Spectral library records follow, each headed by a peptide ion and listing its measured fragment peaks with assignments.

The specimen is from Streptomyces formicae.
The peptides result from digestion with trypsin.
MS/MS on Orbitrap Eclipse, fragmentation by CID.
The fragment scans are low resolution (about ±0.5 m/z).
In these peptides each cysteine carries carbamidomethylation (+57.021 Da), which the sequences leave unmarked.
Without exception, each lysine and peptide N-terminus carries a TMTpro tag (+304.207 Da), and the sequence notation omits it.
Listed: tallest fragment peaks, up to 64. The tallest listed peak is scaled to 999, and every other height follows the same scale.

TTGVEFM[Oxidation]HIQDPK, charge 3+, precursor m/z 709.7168
451.36   47 "y1"
521.29   74 "y6++"
521.83   36
543.77   37 "b7++"
547.37   54
548.38   778 "y2"
549.32   118 "y2 iso1"
580.28   75
580.85   56
598.24   84
611.97   33
612.34   249 "b8++"
612.84   134
636.87   87
637.33   37
649.84   46
654.91   137
663.36   166 "y3 or b4"
668.31   48 "y8++"
668.86   321
669.38   160
669.88   45
673.68   40
674.54   44
674.97   59
682.51   109
682.98   48
683.34   46
683.67   67
687.90   33
688.37   999
688.75   899
689.40   70
691.41   34
694.15   55
700.82   83
701.36   36
732.81   127 "y9++ or b10++"
733.34   79
758.35   135
758.94   103
773.49   50
774.28   70
790.35   678 "b11++"
790.85   398
791.46   303 "y4"
792.40   153
904.52   83 "y5"
939.47   36 "b6"
954.46   34
977.02   37
983.47   52
983.98   117
984.57   85
985.03   62
985.50   65
985.98   108
986.46   92
986.97   46
1040.53   42
1086.48   120 "b7"
1087.52   35 "b7 iso1"
1257.59   37
1261.63   39
Reliability: 99%

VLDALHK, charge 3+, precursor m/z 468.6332
285.69   59
294.19   51
294.68   999 "y2++"
295.16   187
305.21   46
322.13   25
351.22   96 "y3++"
352.24   34
369.23   33
377.74   22
386.81   683 "y4++"
387.32   185
388.29   131
389.20   20
397.27   22
404.28   34 "b1"
405.53   24
431.23   25
432.21   17
433.16   18
440.25   28
450.27   32
451.30   666 "y1"
452.22   107 "y1 iso1"
453.26   23
453.61   22
454.63   45
456.62   19
459.80   54
462.73   191 "parent-H2O+++"
477.30   109 "b6++"
477.81   56
486.35   118
486.87   21
517.44   19
587.30   23
587.80   26
588.35   348 "y2"
589.32   65 "y2 iso1"
614.90   18
615.46   24
621.80   34
622.32   110
622.83   117
623.34   53
623.87   272
624.41   288
624.90   180
625.39   129
625.92   32
631.43   23
632.38   595 "b3"
633.37   104 "b3 iso1"
636.85   18
637.85   24
638.49   26
676.36   46
701.48   19 "y3"
703.45   351 "b4"
704.43   83 "b4 iso1"
788.56   30
815.48   16
816.50   638 "b5"
817.49   203 "b5 iso1"
Reliability: 99%